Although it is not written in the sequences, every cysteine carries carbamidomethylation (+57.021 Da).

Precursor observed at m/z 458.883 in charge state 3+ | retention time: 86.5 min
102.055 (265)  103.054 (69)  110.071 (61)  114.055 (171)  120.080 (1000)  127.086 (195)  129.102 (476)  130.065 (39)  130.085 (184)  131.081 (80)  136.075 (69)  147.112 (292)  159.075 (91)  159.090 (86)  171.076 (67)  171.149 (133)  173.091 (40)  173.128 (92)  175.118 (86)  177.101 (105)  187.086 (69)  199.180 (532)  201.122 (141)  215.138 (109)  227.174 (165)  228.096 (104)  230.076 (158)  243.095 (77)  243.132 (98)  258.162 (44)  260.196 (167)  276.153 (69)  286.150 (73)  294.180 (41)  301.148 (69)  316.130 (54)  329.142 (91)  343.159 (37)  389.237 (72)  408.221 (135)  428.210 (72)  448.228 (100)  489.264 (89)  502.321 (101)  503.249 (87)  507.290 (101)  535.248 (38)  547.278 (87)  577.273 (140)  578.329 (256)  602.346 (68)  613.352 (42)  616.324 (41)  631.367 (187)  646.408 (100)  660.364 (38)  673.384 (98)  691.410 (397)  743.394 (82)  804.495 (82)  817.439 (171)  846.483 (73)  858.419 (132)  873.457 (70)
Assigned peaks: 102.055 imm(E), 120.080 imm(F), 129.102 y1-18, 130.065 y2-17^2+, 130.085 y1-17, 131.081 a2, 147.112 y1, 159.075 b2, 276.153 y2, 503.249 y8-64^2+, 535.248 y8^2+, 547.278 y4, 660.364 y5, 743.394 y6-64
Suggested sequence: TGFFDM[Oxidation]LDREK
Conf.: 99%
PTMs: oxidation on M6
Formula: C60H91N15O20S
Bonds covered: 6 of 10
Source protein: STAS domain-containing protein (MEDL_20594, A0A8S3RGW0)
Residues: 770-780
Organism: Mytilus edulis
Observed mass: 1373.627 Da
Apparently also in the isolation window: ILIAVNFK/2 at m/z 459.29, with 227.174 b2, 294.180 y2, 408.221 y3, 507.290 y4, 578.329 y5, 691.410 y6, 804.495 y7

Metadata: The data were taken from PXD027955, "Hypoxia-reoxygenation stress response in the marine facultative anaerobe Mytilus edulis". Sampled organism(s): Mytilus edulis. Conditions of this sample: material: digestive gland mitochondria; extract: phosphoprotein enrichment; treatment: normoxic control. The proteins had been digested by trypsin. The instrument used was Q Exactive.